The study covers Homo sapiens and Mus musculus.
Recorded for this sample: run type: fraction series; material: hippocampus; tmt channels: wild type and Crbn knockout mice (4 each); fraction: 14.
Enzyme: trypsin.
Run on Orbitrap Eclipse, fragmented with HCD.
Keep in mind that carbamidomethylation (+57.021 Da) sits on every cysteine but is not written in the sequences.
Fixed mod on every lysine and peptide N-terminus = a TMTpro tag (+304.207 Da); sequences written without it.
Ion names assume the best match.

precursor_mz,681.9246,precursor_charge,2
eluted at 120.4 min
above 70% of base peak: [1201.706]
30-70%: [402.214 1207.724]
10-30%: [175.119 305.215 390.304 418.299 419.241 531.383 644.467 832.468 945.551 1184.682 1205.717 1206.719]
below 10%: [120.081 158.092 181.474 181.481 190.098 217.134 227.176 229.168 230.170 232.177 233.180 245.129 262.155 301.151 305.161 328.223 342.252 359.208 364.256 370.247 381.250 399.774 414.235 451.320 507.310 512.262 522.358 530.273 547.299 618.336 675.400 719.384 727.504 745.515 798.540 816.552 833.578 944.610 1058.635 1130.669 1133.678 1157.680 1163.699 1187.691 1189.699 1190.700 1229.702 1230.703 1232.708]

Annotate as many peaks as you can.
mz,ion
120.08,immonium F
158.09,y1-NH3
175.12,y1
217.13,int(PF-CO)
227.18,int(IL)
245.13,int(PF)
301.15,int(TAQ)
305.16,y2-NH3
305.22,intact tag
328.22,int(ILT)
390.30,a1
402.21,y3-NH3
414.24,int(LTAQ)
418.30,b1
419.24,y3
530.27,y4-NH3
531.38,b2
547.30,y4
618.34,y5
644.47,b3
719.38,y6
727.50,b4-H2O
745.52,b4
798.54,b5-H2O
816.55,b5
832.47,y7
944.61,b6
945.55,y8

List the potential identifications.
IILTAQPFR
Probability correct: 99%

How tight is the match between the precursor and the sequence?
With a calculated m/z of 681.9251, the error comes to -0.7 ppm.

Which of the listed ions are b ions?
b1, b2, b3, b4, b5 and b6.

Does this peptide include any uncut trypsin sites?
No site was missed.

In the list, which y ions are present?
y1, y3, y4, y5, y6, y7 and y8.